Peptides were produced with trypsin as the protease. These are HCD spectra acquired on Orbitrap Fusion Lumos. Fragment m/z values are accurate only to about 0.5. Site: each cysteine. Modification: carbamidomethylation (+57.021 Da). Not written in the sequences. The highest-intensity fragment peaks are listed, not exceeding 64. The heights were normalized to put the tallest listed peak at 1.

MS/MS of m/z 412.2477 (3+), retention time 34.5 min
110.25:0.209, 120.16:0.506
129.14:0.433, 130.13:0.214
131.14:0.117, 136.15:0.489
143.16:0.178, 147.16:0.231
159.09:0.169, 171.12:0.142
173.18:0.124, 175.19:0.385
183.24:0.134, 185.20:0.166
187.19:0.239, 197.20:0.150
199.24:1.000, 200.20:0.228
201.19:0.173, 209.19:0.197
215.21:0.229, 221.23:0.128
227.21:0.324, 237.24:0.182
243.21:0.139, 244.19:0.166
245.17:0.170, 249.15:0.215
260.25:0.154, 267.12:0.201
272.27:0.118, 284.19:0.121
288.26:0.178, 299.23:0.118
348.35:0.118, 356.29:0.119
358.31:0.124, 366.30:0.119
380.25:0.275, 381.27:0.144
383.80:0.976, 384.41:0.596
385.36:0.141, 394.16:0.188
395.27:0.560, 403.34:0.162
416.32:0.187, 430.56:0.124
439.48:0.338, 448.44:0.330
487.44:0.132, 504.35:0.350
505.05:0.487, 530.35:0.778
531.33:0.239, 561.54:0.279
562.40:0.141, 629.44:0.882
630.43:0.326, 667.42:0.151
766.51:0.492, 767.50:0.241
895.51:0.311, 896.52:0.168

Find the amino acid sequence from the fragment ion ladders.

The neutral mass is 1233.721 Da for the 3+ precursor at m/z 412.2477.

The y ions, taken from the C-terminus, build up from water plus a proton (19.018):
y1 175.19: +156.17 = R
y2 288.26: +113.07 = L/I
y3 416.32: +128.06 = K/Q
y4 530.35: +114.03 = N
y5 629.44: +99.09 = V
y6 766.51: +137.07 = H
y7 895.51: +129.00 = E
The whole peptide (MH+) lies 339.22 above the last y ion, matching a gap, left open

That gives [339.22 Da]EHVN(K/Q)LR; these steps do not settle the rest. L stands for leucine or isoleucine, which have the same mass.

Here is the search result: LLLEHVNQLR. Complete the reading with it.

The gap of 339.22 is LLL, calculated 339.252.
The peptide's calculated mass is 1233.719 Da.

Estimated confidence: secure
Peak labels: 175.19 [y1], 288.26 [y2], 416.32 [y3], 530.35 [y4], 629.44 [y5], 766.51 [y6], 383.80 [y6^2], 895.51 [y7], 448.44 [y7^2], 505.05 [y8^2], 561.54 [y9^2], 227.21 [b2], 199.24 [a2], 110.25 [imm. H], 531.33 [y4+i], 630.43 [y5+i], 767.50 [y6+i], 896.52 [y7+i]